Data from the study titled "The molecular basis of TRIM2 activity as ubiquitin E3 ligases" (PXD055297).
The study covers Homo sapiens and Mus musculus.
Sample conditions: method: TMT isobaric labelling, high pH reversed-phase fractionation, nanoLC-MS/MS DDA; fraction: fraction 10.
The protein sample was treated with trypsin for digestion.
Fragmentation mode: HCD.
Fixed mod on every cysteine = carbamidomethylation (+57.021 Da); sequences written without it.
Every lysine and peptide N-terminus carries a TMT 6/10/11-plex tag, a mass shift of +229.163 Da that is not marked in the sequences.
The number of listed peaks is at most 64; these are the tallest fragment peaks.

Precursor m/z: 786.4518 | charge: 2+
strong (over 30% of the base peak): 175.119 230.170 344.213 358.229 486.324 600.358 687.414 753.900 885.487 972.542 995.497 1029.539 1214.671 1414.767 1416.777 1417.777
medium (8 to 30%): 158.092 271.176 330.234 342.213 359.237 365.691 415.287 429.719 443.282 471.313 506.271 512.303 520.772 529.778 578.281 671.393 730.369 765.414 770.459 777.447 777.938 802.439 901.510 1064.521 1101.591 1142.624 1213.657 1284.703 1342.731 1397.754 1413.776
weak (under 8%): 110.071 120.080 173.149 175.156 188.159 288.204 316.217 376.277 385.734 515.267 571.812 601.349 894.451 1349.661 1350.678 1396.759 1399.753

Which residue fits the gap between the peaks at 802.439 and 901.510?
Observed difference: 99.071. Matching residue: valine (V). Residue mass: 99.068.

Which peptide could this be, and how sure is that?
QLEAVDSGLAALR, probability 99%

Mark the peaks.
158.09: y1-NH3, 175.12: y1, 230.17: whole tag, 271.18: y2-NH3, 288.20: y2, 330.23: a1, 342.21: y3-NH3, 344.21: y7++, 358.23: b1, 359.24: y3, 471.31: b2, 600.36: b3, 671.39: b4, 687.41: y7, 770.46: b5, 777.45: parent-H2O++, 777.94: parent-NH3++, 802.44: y8, 885.49: b6, 901.51: y9, 972.54: y10, 1029.54: b8, 1101.59: y11, 1142.62: b9, 1213.66: b10, 1214.67: y12, 1284.70: b11